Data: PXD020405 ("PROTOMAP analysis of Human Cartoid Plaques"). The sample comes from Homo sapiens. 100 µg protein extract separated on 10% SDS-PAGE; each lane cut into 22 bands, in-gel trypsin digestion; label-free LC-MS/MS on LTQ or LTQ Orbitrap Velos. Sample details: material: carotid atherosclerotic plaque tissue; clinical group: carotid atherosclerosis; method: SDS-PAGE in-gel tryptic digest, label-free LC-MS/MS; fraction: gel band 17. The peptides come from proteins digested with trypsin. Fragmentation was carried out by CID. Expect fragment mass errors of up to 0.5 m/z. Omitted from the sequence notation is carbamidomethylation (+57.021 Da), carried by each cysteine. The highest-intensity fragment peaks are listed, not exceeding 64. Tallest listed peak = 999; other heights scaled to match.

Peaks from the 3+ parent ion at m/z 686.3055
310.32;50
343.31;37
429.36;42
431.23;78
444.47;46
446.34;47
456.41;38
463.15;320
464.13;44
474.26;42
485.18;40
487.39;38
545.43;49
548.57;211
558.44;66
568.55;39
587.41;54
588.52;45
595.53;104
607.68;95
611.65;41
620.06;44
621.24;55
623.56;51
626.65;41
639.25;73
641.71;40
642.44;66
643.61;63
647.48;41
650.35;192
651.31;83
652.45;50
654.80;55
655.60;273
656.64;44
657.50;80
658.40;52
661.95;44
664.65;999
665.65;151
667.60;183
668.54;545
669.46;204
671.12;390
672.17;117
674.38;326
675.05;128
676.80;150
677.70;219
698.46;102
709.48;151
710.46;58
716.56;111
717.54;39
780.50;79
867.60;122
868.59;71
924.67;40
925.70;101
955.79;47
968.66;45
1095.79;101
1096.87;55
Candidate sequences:
#1 EKEDDVPQ(+0.98)FTSAGENFDK (fairly confident)
Error: +1.8 ppm | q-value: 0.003 | Source protein: Cytosol aminopeptidase (LAP3, P28838) | Position in protein: 44-61 | Organism: Homo sapiens | Observed mass: 2055.895 Da | Residues whose order the peaks leave open: E1-V6, P7-Q8, G13-K18
Assigned peaks:
310.32;50 = unknown
343.31;37 = unknown
429.36;42 = unknown
431.23;78 = unknown
444.47;46 = unknown
446.34;47 = unknown
456.41;38 = unknown
463.15;320 = unknown
464.13;44 = unknown
474.26;42 = unknown
485.18;40 = unknown
487.39;38 = unknown
545.43;49 = b9++
548.57;211 = unknown
558.44;66 = y10++
568.55;39 = unknown
587.41;54 = unknown
588.52;45 = unknown
595.53;104 = unknown
607.68;95 = unknown
611.65;41 = unknown
620.06;44 = unknown
621.24;55 = unknown
623.56;51 = unknown
626.65;41 = unknown
639.25;73 = unknown
641.71;40 = unknown
642.44;66 = unknown
643.61;63 = unknown
647.48;41 = unknown
650.35;192 = unknown
651.31;83 = unknown
652.45;50 = unknown
654.80;55 = unknown
655.60;273 = unknown
656.64;44 = unknown
657.50;80 = unknown
658.40;52 = unknown
661.95;44 = unknown
664.65;999 = unknown
665.65;151 = unknown
667.60;183 = unknown
668.54;545 = unknown
669.46;204 = unknown
671.12;390 = y12++
672.17;117 = unknown
674.38;326 = unknown
675.05;128 = b12++
676.80;150 = unknown
677.70;219 = unknown
698.46;102 = b6-H2O
709.48;151 = y6
710.46;58 = y6 iso1
716.56;111 = b6
717.54;39 = b6 iso1
780.50;79 = y7
867.60;122 = y8
868.59;71 = y8 iso1
924.67;40 = unknown
925.70;101 = unknown
955.79;47 = unknown
968.66;45 = y9
1095.79;101 = unknown
1096.87;55 = unknown